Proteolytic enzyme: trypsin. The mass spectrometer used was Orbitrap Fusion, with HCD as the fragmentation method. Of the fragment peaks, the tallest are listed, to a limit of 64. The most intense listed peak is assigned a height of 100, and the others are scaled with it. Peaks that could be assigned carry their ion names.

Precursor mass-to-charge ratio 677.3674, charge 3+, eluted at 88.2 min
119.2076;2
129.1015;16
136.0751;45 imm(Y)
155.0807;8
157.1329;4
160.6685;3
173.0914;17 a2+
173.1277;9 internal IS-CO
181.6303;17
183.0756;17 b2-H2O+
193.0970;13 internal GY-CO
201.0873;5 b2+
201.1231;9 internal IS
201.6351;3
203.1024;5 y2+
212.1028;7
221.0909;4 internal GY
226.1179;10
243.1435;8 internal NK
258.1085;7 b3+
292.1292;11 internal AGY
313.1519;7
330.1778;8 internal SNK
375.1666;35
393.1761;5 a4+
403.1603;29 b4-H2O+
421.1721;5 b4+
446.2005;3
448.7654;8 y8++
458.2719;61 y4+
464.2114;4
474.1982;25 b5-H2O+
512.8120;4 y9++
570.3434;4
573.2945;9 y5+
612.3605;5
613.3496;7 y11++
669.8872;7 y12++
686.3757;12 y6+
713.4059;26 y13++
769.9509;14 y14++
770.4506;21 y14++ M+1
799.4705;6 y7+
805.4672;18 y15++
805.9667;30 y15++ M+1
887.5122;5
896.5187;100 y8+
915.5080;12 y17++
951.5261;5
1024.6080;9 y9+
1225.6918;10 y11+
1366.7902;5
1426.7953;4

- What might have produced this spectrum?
  EAGYAISLSNKPLLDVRPS
How sure: 99%

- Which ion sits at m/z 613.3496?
  Assignment for m/z 613.3496: y11++, i.e. the last 11 residues (SNKPLLDVRPS), charge 2+.

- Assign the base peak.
  The annotation at m/z 896.5187 is y8+, which stands for the last 8 residues (PLLDVRPS), charge 1+.

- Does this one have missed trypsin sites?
  Zero.

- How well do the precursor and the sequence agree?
  Since the calculated m/z is 677.3687, the error works out to -2.0 ppm.